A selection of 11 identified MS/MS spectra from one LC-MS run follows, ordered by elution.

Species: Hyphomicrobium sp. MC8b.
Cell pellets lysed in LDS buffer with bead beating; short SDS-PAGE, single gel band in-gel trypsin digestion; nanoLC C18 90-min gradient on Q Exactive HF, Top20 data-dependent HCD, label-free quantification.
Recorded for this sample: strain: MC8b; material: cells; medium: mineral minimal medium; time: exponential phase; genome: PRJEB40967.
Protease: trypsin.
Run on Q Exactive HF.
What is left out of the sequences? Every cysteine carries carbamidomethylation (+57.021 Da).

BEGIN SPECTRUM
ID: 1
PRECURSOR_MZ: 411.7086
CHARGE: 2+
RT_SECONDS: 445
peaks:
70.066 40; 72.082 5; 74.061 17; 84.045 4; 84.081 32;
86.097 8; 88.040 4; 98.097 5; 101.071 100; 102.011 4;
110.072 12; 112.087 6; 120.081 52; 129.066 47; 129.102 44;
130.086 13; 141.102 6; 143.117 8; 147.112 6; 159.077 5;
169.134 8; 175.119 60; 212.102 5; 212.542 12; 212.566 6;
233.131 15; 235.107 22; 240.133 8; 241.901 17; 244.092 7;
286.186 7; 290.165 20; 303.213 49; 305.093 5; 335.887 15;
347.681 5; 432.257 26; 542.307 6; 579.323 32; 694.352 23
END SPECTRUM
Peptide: GADFEKR (prob. 98%)
Calculated mass: 821.4032 Da | Matched intensity: 62% | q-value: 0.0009 | Measured neutral mass: 821.403 Da | Order not fixed by the main ion series: G1-A2
Interpreted peaks: imm. E-H2O 84.05, imm. K-NH3 84.08, imm. D 88.04, a2 101.07, imm. R-NH3 112.09, imm. F 120.08, b2 129.07, y1 175.12, b3 244.09, y2-NH3 286.19, y4^2 290.17, y2 303.21, y5^2 347.68, y3 432.26, y4 579.32, y5 694.35

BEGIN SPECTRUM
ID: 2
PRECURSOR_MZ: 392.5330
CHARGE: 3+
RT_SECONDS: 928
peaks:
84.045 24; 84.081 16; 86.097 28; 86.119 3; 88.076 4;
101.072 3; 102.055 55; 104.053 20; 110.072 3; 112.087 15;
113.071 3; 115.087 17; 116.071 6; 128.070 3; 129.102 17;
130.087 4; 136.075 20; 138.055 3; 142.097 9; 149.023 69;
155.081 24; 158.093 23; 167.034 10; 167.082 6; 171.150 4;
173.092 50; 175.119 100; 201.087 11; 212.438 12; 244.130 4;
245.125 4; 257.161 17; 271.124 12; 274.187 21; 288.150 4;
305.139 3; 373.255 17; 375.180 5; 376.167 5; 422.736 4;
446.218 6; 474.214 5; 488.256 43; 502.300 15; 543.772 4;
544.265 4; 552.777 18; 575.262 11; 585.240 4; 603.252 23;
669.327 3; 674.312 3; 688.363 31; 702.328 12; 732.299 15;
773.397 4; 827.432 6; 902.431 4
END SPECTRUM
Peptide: AEMRGEEVVR (prob. 99%)
Calculated mass: 1174.5765 Da | Matched intensity: 56% | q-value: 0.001 | Source protein: Formate dehydrogenase subunit alpha (HYPDE_35923, N0BEB5) | Residues: 270-279 | Measured neutral mass: 1174.577 Da | Order not fixed by the main ion series: G5-E6
Interpreted peaks: imm. E-H2O 84.05, imm. E 102.06, imm. M 104.05, imm. R-NH3 112.09, y1-NH3 158.09, a2 173.09, y1 175.12, b2 201.09, y2-NH3 257.16, y2 274.19, int(MR) 288.15, y3 373.26, y7^2 422.74, int(EMRG) 474.21, y8^2 488.26, y4 502.30, y9-H2O^2 543.77, y9-NH3^2 544.27, y9^2 552.78, y6 688.36, y7-NH3 827.43

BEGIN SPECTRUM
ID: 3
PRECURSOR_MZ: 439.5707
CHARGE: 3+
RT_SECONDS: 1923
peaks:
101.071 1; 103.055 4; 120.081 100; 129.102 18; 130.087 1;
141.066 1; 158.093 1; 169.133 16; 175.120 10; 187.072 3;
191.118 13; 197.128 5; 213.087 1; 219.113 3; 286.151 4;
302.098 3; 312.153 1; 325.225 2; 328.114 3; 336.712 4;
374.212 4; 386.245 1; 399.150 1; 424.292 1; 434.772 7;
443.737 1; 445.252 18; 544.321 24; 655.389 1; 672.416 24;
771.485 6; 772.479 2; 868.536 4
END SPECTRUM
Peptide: FADDPVKVAAQR (prob. 99%)
Calculated mass: 1315.6884 Da | Matched intensity: 90% | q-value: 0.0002 | Source protein: Cobalamin biosynthesis protein CobW (SAMN04488557_0513, A0A1I7MVX0) | Residues: 143-154 | Measured neutral mass: 1315.690 Da | Order not fixed by the main ion series: F1-A2, A10-Q11
Interpreted peaks: imm. Q 101.07, imm. F 120.08, y1-NH3 158.09, int(PV-CO) 169.13, y1 175.12, int(AD) 187.07, a2 191.12, int(PV) 197.13, int(DP) 213.09, b2 219.11, y2-NH3 286.15, int(ADD) 302.10, int(DPV) 312.15, int(PVK) 325.23, int(DDP) 328.11, y6^2 336.71, y3 374.21, y7^2 386.25, int(ADDP) 399.15, int(PVKV) 424.29, y8^2 434.77, y4 445.25, y5 544.32, y6-NH3 655.39, y6 672.42, y7 771.49, y8 868.54

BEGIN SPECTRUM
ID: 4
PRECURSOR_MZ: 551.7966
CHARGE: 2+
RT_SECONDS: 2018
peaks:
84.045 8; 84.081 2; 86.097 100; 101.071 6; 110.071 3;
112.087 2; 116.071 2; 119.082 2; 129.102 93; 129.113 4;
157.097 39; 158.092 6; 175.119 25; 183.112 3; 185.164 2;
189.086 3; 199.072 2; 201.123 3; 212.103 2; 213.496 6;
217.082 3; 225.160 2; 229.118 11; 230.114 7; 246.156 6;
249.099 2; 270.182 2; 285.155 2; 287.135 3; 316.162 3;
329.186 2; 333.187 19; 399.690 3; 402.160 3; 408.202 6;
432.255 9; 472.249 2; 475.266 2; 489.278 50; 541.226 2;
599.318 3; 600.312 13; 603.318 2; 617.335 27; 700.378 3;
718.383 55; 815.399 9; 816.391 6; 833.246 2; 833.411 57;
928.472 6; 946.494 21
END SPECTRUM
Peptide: GVLDTQGVSAR (prob. 99%)
Calculated mass: 1101.5778 Da | Matched intensity: 94% | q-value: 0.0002 | Source protein: Small ribosomal subunit protein uS12 (rpsL, A0A1I7NCY6) | Residues: 100-110 | Measured neutral mass: 1101.579 Da | Order not fixed by the main ion series: G1-V2
Interpreted peaks: imm. Q-NH3 84.05, imm. L/I 86.10, imm. Q 101.07, imm. R-NH3 112.09, a2 129.10, imm. R 129.11, b2 157.10, y1-NH3 158.09, y1 175.12, int(DT-CO) 189.09, int(DT-H2O) 199.07, int(LD-CO) 201.12, int(TQ-H2O) 212.10, int(DT) 217.08, int(LD) 229.12, int(TQ) 230.11, y2 246.16, b3 270.18, int(QGV) 285.16, int(TQG) 287.14, y3-NH3 316.16, y3 333.19, int(DTQG) 402.16, y8-H2O^2 408.20, y4 432.26, y5-NH3 472.25, y5 489.28, y6-NH3 600.31, y6 617.34, y7-H2O 700.38, y7 718.38, y8-H2O 815.40, y8-NH3 816.39, y8 833.41, b10 928.47, y9 946.49

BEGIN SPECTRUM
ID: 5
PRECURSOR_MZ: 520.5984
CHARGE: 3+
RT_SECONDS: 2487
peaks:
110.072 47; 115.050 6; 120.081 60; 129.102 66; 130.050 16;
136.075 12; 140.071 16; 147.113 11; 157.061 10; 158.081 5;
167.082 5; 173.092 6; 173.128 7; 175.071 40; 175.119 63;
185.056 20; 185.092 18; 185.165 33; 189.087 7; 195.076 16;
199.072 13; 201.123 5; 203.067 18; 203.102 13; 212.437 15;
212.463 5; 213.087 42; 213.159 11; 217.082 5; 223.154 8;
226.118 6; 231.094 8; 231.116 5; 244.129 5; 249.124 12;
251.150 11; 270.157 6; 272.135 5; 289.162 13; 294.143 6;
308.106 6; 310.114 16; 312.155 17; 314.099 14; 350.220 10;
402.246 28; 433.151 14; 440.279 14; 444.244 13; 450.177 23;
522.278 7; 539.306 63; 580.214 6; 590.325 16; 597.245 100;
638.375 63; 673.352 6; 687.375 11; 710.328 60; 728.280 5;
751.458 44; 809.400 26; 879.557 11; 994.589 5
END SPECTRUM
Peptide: DSEFSDKLVHINR (prob. 99%)
Calculated mass: 1558.7740 Da | Matched intensity: 51% | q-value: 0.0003 | Source protein: Small ribosomal subunit protein uS5 (rpsE, A0A1I7NCP8) | Residues: 17-29 | Measured neutral mass: 1558.773 Da | Order not fixed by the main ion series: D1-S2, E3-S5
Interpreted peaks: imm. H 110.07, imm. F 120.08, a2 175.07, y1 175.12, b2-H2O 185.06, int(LV-CO) 185.17, int(SE-CO) 189.09, int(SE-H2O) 199.07, b2 203.07, int(LV) 213.16, int(SE) 217.08, int(HI-CO) 223.15, int(DK) 244.13, int(HI) 251.15, y4^2 270.16, y2-NH3 272.14, y2 289.16, b3-H2O 314.10, int(LVH) 350.22, y3 402.25, y7^2 440.28, int(SDKL) 444.24, y4-NH3 522.28, y4 539.31, y5 638.38, y6 751.46, y7 879.56, y8 994.59

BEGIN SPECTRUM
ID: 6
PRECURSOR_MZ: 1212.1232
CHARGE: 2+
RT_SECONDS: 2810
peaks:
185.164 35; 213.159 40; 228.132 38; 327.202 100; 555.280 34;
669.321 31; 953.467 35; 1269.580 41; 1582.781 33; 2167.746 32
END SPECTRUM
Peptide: VINISSINGQKGQMGQVNYSASK (prob. 90%)
Calculated mass: 2422.2275 Da | Matched intensity: 92% | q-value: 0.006 | Measured neutral mass: 2422.232 Da | Order not fixed by the main ion series: V1-I2, I4-N8, G9-K11, G12-M14, G15-V17, Y19-K23
Interpreted peaks: a2 185.16, b2 213.16, int(IN) 228.13, b3 327.20, y5 555.28, y6 669.32, y9 953.47, y12 1269.58, y15 1582.78

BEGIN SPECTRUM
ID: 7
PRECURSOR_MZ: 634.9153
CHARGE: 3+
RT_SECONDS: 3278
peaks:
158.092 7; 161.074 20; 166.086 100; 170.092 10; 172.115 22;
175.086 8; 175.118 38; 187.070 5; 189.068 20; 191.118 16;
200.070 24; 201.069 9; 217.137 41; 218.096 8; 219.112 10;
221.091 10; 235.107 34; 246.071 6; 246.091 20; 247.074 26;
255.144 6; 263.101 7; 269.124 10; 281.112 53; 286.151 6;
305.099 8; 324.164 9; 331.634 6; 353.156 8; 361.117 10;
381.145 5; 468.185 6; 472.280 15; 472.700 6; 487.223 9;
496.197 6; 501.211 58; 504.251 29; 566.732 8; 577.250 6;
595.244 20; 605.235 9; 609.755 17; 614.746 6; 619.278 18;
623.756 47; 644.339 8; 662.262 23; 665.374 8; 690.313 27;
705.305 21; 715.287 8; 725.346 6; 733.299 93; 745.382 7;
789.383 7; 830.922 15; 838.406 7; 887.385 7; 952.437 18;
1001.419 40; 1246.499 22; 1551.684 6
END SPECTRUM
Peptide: DAGHSHGAPGGGMGGMGGMDF (prob. 99%)
Calculated mass: 1901.7243 Da | Matched intensity: 59% | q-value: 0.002 | Measured neutral mass: 1901.724 Da | Order not fixed by the main ion series: D1-A2, G3-H4, P9-G10, M16-M19
Interpreted peaks: int(GM-CO) 161.07, y1 166.09, b2 187.07, int(GM) 189.07, int(GGM) 246.09, int(MD) 247.07, y2-H2O 263.10, int(PGGG) 269.12, y2 281.11, b7^2 331.63, a4 353.16, int(GGMD) 361.12, b4 381.15, b5 468.19, b11^2 472.70, b12^2 501.21, b13^2 566.73, a6 577.25, b14^2 595.24, b6 605.24, b15-H2O^2 614.75, b15^2 623.76, b7 662.26, a8 705.31, b8-H2O 715.29, b8 733.30, b10 887.39, b12 1001.42, b15 1246.50

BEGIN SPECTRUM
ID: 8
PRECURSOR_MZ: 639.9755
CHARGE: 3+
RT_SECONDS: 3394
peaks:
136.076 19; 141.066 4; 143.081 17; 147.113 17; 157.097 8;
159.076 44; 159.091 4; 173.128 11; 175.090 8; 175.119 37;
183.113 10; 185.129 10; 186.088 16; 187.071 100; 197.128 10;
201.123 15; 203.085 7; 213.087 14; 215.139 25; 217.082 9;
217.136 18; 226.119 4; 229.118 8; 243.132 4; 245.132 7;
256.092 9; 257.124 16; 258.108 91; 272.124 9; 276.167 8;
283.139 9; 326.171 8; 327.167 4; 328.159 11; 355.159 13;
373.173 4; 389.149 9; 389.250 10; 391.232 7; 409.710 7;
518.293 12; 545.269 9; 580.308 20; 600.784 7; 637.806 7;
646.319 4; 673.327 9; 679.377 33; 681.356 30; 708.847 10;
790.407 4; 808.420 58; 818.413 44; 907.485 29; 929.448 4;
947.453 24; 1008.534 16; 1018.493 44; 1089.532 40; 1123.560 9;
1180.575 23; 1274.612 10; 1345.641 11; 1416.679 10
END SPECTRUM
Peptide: DAAMIAAGQAAEHYEITR (prob. 99%)
Calculated mass: 1916.9051 Da | Matched intensity: 67% | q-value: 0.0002 | Measured neutral mass: 1916.905 Da | Order not fixed by the main ion series: D1-A2, G8-Q9
Interpreted peaks: imm. Y 136.08, int(AA) 143.08, a2 159.08, int(AM-CO) 175.09, y1 175.12, int(IA) 185.13, int(GQ) 186.09, b2 187.07, int(IT-H2O) 197.13, int(AM) 203.09, int(IT) 215.14, int(MI-CO) 217.14, int(EI) 243.13, int(MI) 245.13, int(AGQ) 257.12, b3 258.11, y2 276.17, int(AAGQ) 328.16, b4 389.15, y3 389.25, y6^2 409.71, y4 518.29, y9^2 545.27, y10-NH3^2 600.78, y11^2 637.81, y12^2 673.33, y5 681.36, y13^2 708.85, y6 818.41, y7-H2O 929.45, y7 947.45, y8 1018.49, y9 1089.53, y11 1274.61, y12 1345.64, y13 1416.68
Probable second peptide in the scan: VGDTVEVYLER/2 at m/z 640.33, with b2 157.10, b3 272.12, b4 373.17, y4 580.31, y5 679.38, y6 808.42, y7 907.49, y8 1008.53, y9 1123.56, y10 1180.58

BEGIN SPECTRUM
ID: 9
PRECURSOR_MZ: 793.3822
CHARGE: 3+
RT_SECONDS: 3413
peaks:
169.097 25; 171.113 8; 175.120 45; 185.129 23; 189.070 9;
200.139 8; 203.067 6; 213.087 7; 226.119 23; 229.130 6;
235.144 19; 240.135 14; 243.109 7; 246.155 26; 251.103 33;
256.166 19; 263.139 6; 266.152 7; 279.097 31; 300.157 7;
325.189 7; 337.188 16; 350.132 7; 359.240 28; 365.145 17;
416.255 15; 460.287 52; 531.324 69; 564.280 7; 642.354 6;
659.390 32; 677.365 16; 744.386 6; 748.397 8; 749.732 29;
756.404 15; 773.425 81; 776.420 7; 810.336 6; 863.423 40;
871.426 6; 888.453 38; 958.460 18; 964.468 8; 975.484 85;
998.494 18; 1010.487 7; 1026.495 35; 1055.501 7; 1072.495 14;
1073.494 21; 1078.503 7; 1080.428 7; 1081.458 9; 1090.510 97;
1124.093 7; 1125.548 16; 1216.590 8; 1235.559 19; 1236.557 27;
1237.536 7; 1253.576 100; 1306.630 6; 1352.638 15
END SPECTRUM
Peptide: AKNSYLADYVYDSDNQATLAR (prob. 99%)
Calculated mass: 2377.1186 Da | Matched intensity: 80% | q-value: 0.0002 | Source protein: Zinc protease (SAMN04488557_2613, A0A1I7NLN6) | Residues: 380-400 | Measured neutral mass: 2377.125 Da | Order not fixed by the main ion series: A1-K2, N3-Y5
Interpreted peaks: y1 175.12, int(LA) 185.13, b2 200.14, int(DS) 203.07, y2-NH3 229.13, int(YV-CO) 235.14, int(NQ) 243.11, y2 246.16, int(SY) 251.10, int(YV) 263.14, int(DY) 279.10, int(LAD) 300.16, int(ADY) 350.13, y3 359.24, int(NSY) 365.15, y4 460.29, y5 531.32, b5 564.28, y6-NH3 642.35, y6 659.39, b6 677.37, b7 748.40, y7-NH3 756.40, y7 773.43, b8 863.42, y8-NH3 871.43, y8 888.45, y9-NH3 958.46, y9 975.48, a9 998.49, b9 1026.50, y10-H2O 1072.50, y10-NH3 1073.49, y10 1090.51, b10 1125.55, y11-H2O 1235.56, y11-NH3 1236.56, y11 1253.58, y12 1352.64

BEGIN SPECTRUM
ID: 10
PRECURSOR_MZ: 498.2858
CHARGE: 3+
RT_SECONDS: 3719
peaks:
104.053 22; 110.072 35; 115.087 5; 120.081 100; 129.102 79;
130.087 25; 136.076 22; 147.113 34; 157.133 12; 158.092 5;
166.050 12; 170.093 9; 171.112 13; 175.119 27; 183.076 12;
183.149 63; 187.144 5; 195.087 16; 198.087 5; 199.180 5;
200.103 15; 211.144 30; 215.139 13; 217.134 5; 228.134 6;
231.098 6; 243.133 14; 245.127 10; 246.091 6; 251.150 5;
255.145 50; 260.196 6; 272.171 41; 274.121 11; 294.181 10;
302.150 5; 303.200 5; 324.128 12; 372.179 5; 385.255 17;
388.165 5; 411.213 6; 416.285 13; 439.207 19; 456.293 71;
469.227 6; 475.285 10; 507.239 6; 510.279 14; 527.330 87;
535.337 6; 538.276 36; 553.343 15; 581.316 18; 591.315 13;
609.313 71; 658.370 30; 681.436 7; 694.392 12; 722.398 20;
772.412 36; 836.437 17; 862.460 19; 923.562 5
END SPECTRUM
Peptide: TPIEELEKHLGVK (prob. 90%)
Calculated mass: 1491.8297 Da | Matched intensity: 18% | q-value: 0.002 | Source protein: CBS domain-containing protein (SAMN04488557_3456, A0A1I7NTL9) | Residues: 258-270 | Measured neutral mass: 1491.836 Da | Order not fixed by the main ion series: T1-E5, L6-E7, G11-V12
Interpreted peaks: imm. H 110.07, y1-H2O 129.10, y1-NH3 130.09, y1 147.11, a2 171.11, b3-H2O 294.18, y3 303.20, y4 416.29, y5 553.34, y6 681.44, y8 923.56
Probable second peptide in the scan: HGPFVAINMAAIPR/3 at m/z 498.60, with y1 175.12, b2 195.09, y2 272.17, y3 385.26, b4 439.21, y4 456.29, y5 527.33, b5 538.28, b6 609.31, y6 658.37, b7 722.40, y7 772.41, b8 836.44

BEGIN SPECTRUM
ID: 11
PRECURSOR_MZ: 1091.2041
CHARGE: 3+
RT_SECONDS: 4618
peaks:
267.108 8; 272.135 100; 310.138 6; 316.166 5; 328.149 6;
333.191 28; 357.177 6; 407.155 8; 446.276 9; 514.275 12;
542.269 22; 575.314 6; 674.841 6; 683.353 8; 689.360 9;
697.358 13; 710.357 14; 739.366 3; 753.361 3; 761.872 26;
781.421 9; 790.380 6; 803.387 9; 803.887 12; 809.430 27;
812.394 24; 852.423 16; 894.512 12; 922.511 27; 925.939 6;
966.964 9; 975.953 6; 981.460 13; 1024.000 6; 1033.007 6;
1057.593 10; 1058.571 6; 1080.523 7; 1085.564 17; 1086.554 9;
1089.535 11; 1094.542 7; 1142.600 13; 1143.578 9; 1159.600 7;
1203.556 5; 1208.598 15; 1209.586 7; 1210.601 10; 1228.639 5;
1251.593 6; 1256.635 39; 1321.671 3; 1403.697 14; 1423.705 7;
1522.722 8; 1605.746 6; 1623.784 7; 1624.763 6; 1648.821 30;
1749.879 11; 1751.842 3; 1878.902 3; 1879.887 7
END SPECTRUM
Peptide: RDGNVPAVIYGNHETPETINLEYNELWK (prob. 99%)
Calculated mass: 3270.5946 Da | Matched intensity: 82% | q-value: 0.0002 | Source protein: Large ribosomal subunit protein bL25 (rplY, N0B9H4) | Residues: 25-52 | Measured neutral mass: 3270.590 Da | Order not fixed by the main ion series: R1-D2, G3-V5, P6-A7, P16-T18, W27-K28
Interpreted peaks: int(HE) 267.11, b2 272.14, int(ETP-H2O) 310.14, y2-NH3 316.17, int(ETP) 328.15, y2 333.19, int(NLE) 357.18, int(EYN) 407.16, y3 446.28, a5 514.28, b5 542.27, y4 575.31, y5 689.36, b13^2 697.36, b7 710.36, b14-NH3^2 753.36, b14^2 761.87, b15-H2O^2 803.39, b15-NH3^2 803.89, b8 809.43, b15^2 812.39, y6 852.42, a9 894.51, b9 922.51, b18-H2O^2 966.96, b18^2 975.95, y7 981.46, b19-NH3^2 1024.00, b20-H2O^2 1080.52, b10 1085.56, b20^2 1089.54, y8 1094.54, b11 1142.60, y9 1208.60, b22^2 1210.60, a12 1228.64, b12 1256.64, y10 1321.67, b14 1522.72, b15-H2O 1605.75, b15 1623.78, y13 1648.82, y14 1749.88, y15 1878.90